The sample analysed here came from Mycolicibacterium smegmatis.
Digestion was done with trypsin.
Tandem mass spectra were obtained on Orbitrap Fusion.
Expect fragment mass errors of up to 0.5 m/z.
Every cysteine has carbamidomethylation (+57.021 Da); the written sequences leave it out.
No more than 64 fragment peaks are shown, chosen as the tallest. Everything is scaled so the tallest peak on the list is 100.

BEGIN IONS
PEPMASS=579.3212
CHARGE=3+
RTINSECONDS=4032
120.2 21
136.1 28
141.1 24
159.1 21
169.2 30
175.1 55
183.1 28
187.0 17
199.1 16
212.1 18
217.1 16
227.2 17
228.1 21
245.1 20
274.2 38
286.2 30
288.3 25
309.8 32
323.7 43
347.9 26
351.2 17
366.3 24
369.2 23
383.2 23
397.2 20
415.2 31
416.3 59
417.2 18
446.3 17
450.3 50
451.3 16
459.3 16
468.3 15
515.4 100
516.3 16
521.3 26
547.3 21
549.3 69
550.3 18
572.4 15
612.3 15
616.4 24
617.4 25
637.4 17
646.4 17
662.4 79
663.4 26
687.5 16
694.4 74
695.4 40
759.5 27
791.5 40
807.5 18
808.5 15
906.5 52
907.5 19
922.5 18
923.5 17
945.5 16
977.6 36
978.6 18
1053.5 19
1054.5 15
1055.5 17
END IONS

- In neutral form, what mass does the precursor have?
  1734.942 Da, from (m/z − 1.00728) × 3.

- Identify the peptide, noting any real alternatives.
  VVGHGVPIADEFVQIR [almost certain, 99%]

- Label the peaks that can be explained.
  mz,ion
175.1,y(1)
288.3,y(2)
416.3,y(3)
515.4,y(4)
662.4,y(5)
791.5,y(6)
906.5,y(7)
977.6,y(8)
199.1,b(2)
450.3,b(5)
549.3,b(6)
646.4,b(7)
323.7,b(7)^2
759.5,b(8)
945.5,b(10)
228.1,a(3)
120.2,imm(F)
417.2,y(3) M+1
451.3,b(5) M+1
516.3,y(4) M+1
550.3,b(6) M+1
663.4,y(5) M+1
907.5,y(7) M+1
978.6,y(8) M+1